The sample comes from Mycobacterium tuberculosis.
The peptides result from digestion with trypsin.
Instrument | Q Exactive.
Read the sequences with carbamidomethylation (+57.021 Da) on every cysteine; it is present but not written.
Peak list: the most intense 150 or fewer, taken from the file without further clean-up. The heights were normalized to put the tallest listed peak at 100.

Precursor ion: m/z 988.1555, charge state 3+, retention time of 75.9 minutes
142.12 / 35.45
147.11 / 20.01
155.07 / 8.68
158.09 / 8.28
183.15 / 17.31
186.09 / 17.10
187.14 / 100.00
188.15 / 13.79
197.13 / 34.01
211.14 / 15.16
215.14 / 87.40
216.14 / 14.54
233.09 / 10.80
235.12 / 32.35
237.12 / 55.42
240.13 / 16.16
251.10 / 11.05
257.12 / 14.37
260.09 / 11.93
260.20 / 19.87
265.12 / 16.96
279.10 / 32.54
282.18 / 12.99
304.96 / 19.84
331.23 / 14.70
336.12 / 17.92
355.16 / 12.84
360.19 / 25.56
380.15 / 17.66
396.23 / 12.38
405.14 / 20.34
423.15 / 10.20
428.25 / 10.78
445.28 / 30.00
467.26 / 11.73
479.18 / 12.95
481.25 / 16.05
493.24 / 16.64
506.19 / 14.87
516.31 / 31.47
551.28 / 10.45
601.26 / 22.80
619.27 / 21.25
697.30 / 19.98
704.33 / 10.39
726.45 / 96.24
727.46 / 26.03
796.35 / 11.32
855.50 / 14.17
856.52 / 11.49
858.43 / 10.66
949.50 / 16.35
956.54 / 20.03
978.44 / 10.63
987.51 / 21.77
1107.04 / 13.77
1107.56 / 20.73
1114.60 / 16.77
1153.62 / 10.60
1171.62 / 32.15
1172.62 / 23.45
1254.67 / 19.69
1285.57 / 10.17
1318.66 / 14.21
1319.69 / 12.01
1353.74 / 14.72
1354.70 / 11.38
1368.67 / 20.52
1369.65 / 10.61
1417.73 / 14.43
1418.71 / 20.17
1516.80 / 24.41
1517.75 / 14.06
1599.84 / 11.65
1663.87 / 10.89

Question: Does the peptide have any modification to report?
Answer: Yes. Modification(s): oxidation on M16.

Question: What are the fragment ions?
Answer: 147.11: y1 +K, 260.20: y2 +L, 331.23: y3 +A, 445.28: y4 +N, 516.31: y5 +A, 726.45: y7 +PI, 855.50: y8 +E, 428.25: y8^2, 956.54: y9 +T, 1114.60: y11 +GT, 1171.62: y12 +G, 1318.66: y13 +M(ox), 1417.73: y14 +V, 1516.80: y15 +V, 1663.87: y16 +F, 949.50: y18^2 +PH, 1107.04: y21^2 +ADE, 215.14: b2 +IT, 493.24: b4 +YD, 1153.62: y12-H2O, 1254.67: y13-CH4SO, 1353.74: y14-CH4SO, 197.13: b2-H2O, 360.19: b3-H2O, 619.27: b6-H2O, 187.14: a2, 158.09: int. AN-CO, 183.15: int. PI-CO, 186.09: int. AN, 211.14: int. PI, 235.12: int. PH, 237.12: int. TY-CO, 251.10: int. YD-CO, 257.12: int. ANA, 260.09: int. DGS, 265.12: int. TY, 279.10: int. YD, 282.18: int. PIA, 336.12: int. YDG, 380.15: int. TYD, 396.23: int. PIAN, 423.15: int. YDGS, 467.26: int. PIANA, 479.18: int. DEPH, 481.25: int. PHFV, 188.15: a2 isotope, 216.14: b2 isotope

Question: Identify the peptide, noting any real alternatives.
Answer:
1. ITYDGSIADEPHFVVM(ox)GGTTEPIANALK, 99%

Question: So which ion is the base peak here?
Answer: For m/z 187.14, the assignment is a2: the first 2 residues (IT), charge 1+, minus CO.

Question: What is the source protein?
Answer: Proteasome subunit alpha (prcA, P9WHU1), residues 141 to 168.

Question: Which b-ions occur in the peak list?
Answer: b2 and b4.